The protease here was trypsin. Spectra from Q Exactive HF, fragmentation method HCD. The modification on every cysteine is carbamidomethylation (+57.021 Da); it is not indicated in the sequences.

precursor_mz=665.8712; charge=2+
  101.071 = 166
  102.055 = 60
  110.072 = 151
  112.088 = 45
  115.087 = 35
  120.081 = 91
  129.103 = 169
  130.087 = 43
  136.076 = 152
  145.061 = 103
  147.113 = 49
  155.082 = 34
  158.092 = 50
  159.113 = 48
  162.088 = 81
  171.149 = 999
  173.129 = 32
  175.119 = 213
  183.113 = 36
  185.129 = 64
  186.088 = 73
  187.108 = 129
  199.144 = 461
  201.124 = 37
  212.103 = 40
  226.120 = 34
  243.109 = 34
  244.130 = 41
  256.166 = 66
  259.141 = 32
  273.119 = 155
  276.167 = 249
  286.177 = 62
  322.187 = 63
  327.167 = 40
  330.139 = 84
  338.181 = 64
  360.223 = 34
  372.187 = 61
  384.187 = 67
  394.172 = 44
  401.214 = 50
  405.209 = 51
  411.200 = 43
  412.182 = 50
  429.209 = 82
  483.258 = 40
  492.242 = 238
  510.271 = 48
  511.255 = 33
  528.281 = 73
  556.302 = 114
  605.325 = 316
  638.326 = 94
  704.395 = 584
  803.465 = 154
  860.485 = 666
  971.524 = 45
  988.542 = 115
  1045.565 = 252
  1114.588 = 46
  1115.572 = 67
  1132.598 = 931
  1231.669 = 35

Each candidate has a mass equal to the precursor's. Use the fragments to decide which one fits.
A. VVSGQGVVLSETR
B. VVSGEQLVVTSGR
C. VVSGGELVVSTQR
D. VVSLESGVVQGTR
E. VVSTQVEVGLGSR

Candidate A.

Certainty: 99%
Fragment annotation: 175.119 is y1, 276.167 is y2, 405.209 is y3, 492.242 is y4, 605.325 is y5, 704.395 is y6, 803.465 is y7, 860.485 is y8, 988.542 is y9, 1045.565 is y10, 1132.598 is y11, 1231.669 is y12, 199.144 is b2, 286.177 is b3, 528.281 is b6, 158.092 is y1-NH3, 259.141 is y2-NH3, 971.524 is y9-NH3, 1114.588 is y11-H2O, 1115.572 is y11-NH3, 510.271 is b6-H2O, 511.255 is b6-NH3, 171.149 is a2, 145.061 is internal-SG, 159.113 is internal-VS-CO, 173.129 is internal-LS-CO, 183.113 is internal-LS-H2O, 186.088 is internal-GQ, 187.108 is internal-VS, 201.124 is internal-LS, 226.120 is internal-VSG-H2O, 243.109 is internal-GQG, 244.130 is internal-VSG, 256.166 is internal-GVV, 273.119 is internal-SGQ, 330.139 is internal-SGQG, 372.187 is internal-VSGQ, 101.071 is immonium Q, 102.055 is immonium E, 112.088 is immonium R-NH3